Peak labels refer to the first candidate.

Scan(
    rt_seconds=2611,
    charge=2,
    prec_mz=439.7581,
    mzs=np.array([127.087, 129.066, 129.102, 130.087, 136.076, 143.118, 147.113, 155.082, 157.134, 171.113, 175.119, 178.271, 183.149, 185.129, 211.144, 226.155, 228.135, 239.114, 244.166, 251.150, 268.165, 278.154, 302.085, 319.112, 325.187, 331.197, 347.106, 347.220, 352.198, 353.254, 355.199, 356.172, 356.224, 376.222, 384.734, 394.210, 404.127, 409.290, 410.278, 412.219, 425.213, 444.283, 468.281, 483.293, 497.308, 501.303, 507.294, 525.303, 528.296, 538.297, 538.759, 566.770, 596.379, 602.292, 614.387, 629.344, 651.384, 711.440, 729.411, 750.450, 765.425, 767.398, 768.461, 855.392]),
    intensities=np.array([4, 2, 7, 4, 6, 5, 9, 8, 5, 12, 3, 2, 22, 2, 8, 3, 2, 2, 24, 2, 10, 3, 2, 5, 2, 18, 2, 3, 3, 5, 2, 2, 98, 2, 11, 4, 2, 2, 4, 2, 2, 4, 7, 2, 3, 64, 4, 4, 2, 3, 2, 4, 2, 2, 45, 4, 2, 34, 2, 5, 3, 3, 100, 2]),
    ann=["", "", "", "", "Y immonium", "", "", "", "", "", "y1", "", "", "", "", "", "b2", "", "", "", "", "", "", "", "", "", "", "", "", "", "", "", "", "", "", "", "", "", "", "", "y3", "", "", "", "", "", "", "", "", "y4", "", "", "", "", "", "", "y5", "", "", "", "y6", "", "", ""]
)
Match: INLIYSR
Probability correct: 0.65
Other candidates: anything else (0.35)

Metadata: Sample from Mus musculus. The protease here was trypsin. Recorded with HCD fragmentation (instrument: Orbitrap Fusion Lumos).